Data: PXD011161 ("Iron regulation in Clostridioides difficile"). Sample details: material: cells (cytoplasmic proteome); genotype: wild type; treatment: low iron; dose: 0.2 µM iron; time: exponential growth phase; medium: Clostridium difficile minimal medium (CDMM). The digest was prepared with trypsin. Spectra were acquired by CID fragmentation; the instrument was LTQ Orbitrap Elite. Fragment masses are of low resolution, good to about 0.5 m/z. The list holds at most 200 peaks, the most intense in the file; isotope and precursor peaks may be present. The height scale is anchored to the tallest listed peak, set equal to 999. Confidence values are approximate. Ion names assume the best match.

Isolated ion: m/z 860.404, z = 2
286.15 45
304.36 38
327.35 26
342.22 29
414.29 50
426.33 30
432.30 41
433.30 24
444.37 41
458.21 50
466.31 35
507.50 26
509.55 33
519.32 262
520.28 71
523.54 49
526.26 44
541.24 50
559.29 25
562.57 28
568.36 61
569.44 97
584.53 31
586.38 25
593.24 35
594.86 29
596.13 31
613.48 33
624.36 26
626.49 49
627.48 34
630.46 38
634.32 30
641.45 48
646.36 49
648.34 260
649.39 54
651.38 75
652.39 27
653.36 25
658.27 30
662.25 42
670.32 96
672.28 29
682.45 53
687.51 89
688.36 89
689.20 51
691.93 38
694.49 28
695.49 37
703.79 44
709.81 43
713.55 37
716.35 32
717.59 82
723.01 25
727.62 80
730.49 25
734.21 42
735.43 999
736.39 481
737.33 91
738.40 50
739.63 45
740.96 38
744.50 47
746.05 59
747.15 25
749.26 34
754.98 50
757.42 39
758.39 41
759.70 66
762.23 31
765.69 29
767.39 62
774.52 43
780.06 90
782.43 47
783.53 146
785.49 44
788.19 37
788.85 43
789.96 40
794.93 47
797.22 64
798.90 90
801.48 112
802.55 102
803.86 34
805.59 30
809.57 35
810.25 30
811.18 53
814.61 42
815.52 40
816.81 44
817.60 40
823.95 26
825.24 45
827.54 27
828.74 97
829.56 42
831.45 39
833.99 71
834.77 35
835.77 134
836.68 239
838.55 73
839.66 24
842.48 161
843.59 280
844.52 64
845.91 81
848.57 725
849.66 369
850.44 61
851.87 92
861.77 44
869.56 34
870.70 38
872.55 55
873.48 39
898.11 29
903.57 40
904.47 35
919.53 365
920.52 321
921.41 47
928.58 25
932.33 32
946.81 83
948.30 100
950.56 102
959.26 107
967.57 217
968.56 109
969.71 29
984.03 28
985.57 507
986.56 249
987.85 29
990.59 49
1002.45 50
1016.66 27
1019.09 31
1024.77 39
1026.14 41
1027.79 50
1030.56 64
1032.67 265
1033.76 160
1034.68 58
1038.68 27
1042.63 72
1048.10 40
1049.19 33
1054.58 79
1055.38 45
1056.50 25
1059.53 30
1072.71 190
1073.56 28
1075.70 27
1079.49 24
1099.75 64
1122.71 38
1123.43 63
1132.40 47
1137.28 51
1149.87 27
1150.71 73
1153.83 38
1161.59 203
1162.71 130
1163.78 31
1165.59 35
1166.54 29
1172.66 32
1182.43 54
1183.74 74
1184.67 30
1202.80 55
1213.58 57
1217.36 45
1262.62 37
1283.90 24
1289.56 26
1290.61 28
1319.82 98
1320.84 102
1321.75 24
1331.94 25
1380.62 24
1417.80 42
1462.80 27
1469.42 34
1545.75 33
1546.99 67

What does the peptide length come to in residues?
It has 16 residues.

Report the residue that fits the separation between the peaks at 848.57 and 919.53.
Here the gap is 70.96, a match for alanine (A) with its residue mass of 71.04.

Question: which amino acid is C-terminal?
It is arginine (R).

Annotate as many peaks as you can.
432.30 -> y3 | 519.32 -> y4 | 648.34 -> y5 | 735.43 -> y6 | 848.57 -> y7 | 919.53 -> y8 | 1032.67 -> y9 | 1161.59 -> y10 | 1319.82 -> y12 | 458.21 -> b5 | 559.29 -> b6 | 688.36 -> b7 | 801.48 -> b8 | 872.55 -> b9 | 985.57 -> b10 | 1072.71 -> b11 | 1545.75 -> b15 | 414.29 -> y3-H2O | 831.45 -> y7-NH3 | 670.32 -> b7-H2O | 783.53 -> b8-H2O | 967.57 -> b10-H2O | 1054.58 -> b11-H2O | 520.28 -> y4 isotope | 649.39 -> y5 isotope | 689.20 -> b7 isotope | 736.39 -> y6 isotope | 849.66 -> y7 isotope | 873.48 -> b9 isotope | 968.56 -> b10-H2O isotope | 986.56 -> b10 isotope | 1033.76 -> y9 isotope | 1055.38 -> b11-H2O isotope | 1073.56 -> b11 isotope | 1162.71 -> y10 isotope | 1320.84 -> y12 isotope

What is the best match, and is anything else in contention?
{"DGLDGTELAISESQER": 0.99}

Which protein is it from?
Phosphoribosylformylglycinamidine synthase (purL, A0AAX3H3P0), residues 545 to 560; it is shared, with other genes numbering 2.

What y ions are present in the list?
y3, y4, y5, y6, y7, y8, y9, y10 and y12.